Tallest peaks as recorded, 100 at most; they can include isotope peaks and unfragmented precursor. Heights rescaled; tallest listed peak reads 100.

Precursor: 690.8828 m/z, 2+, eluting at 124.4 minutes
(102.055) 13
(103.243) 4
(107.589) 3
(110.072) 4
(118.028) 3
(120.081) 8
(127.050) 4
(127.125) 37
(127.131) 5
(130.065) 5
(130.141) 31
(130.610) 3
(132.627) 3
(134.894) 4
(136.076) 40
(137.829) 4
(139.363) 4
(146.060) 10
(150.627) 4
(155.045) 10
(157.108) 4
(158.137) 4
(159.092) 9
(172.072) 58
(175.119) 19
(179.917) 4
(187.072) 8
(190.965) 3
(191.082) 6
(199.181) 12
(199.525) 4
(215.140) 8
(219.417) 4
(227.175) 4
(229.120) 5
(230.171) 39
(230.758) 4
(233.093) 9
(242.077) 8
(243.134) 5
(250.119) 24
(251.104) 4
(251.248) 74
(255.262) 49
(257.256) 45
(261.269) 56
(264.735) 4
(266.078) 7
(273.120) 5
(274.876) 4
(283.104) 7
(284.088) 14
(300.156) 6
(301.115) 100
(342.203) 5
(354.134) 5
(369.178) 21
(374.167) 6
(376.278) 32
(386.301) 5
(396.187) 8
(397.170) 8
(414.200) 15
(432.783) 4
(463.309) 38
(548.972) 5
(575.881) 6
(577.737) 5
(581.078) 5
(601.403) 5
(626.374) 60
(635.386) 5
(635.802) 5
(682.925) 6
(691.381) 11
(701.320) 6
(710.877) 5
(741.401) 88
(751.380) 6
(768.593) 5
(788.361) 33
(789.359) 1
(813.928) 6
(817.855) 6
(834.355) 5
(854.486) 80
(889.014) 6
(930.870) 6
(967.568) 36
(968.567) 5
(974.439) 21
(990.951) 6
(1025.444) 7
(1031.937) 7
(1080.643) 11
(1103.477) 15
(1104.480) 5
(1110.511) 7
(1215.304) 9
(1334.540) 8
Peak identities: 376.278 y(1) | 463.309 y(2) | 626.374 y(3) | 741.401 y(4) | 854.486 y(5) | 967.568 y(6) | 172.072 b(2) | 301.115 b(3) | 414.200 b(4) | 155.045 b(2)-NH3 | 283.104 b(3)-H2O | 284.088 b(3)-NH3 | 396.187 b(4)-H2O | 397.170 b(4)-NH3 | 273.120 a(3) | 187.072 GE internal | 199.181 LL-CO internal | 215.140 EL-CO internal | 227.175 LL internal | 229.120 LD internal | 233.093 YS-H2O internal | 243.134 EL internal | 251.104 YS internal | 300.156 GEL internal | 342.203 LLD internal | 102.055 imm E | 136.076 imm Y | 230.171 tag ion | 127.125 tag reporter | 127.131 tag reporter | 130.141 tag reporter | 968.567 y(6) iso1
Ranking:
  NGELLLDYSK[+229.1629] [99%]
Calculated mass: 1379.7499 Da
Precursor error: +0.8 ppm
Share of listed intensity explained: 54%
Backbone bonds with an ion: 8 of 9
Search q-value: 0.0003
Protein: Glucose-6-phosphate isomerase (MGAL_10B071331, A0A8B6H328)
Organism: Mytilus galloprovincialis
Precursor neutral mass: 1379.751 Da
Order taken from the database: N1-G2

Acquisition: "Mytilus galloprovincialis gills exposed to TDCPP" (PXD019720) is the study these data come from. The sample was sourced from Mytilus galloprovincialis. Conditions of this sample: run type: fraction series; material: gills; mixed conditions: control, solvent control (acetone) and TDCPP 10 µg/L at 7 and 28 days; extract: high pH reversed-phase peptide fraction; fraction: fraction 2. Cleaved with trypsin. Spectra from LTQ Orbitrap Elite.